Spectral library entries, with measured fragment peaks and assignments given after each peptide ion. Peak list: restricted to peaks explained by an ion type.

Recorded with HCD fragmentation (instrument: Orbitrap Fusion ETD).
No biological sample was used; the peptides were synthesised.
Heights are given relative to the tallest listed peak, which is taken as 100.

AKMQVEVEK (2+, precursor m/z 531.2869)
129.102 93 y1-H2O+
130.086 7 y1-NH3+
147.113 17 y1+
183.113 5 b2-NH3+
200.139 28 b2+
258.144 7 y2-H2O+
313.169 5 b3-H2O+
331.179 8 b3+
375.223 8 y3+
495.767 31 y8++
504.263 9 y4+
522.770 12 parent-NH3++
603.333 14 y5+
731.390 26 y6+
786.415 6 b7+
862.432 100 y7+
915.458 5 b8+
Match confidence: 99%